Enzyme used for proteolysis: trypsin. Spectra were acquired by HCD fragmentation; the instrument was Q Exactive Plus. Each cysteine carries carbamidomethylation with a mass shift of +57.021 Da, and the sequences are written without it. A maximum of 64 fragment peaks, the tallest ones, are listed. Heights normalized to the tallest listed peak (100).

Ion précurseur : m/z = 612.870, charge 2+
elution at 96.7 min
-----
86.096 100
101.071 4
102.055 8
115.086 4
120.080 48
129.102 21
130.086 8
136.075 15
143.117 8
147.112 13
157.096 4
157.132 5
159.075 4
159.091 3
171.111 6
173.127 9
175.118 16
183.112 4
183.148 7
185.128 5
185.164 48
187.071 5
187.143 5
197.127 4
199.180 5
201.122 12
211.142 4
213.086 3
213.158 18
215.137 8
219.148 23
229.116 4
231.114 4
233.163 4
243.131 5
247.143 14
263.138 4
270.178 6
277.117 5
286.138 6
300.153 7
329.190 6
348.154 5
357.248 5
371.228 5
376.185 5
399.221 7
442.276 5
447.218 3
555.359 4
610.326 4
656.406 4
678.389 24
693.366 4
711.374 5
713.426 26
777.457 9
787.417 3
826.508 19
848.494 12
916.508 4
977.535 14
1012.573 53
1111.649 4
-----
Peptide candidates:
- IVGQ[Deamidated]LGTILGPR, almost certain, 99%
Mods: deamidation on Q4 | Molecular formula: C55H97N15O16 | Calculated monoisotopic mass: 1223.7238 Da | Intensity explained: 56%
What each peak is: 86.096 Imm-L/I; 1012.573 y10; 185.164 a2; 713.426 y7; 129.102 int. VG-CO; 826.508 y8; 213.158 b2; 175.118 y1; 215.137 int. TI; 143.117 int. LG-CO; 300.153 int. GQ[Deamidated]L; 399.221 b4; 171.111 int. LG; 286.138 int. VGQ[Deamidated]; 329.190 y3; 270.178 b3; 187.143 int. TI-CO; 371.228 a4; 187.071 int. GQ[Deamidated]; 442.276 y4; 243.131 int. Q[Deamidated]L; 157.096 int. VG; 197.127 int. TI-H2O; 1111.649 y11; 159.075 int. GT; 555.359 y5; 656.406 y6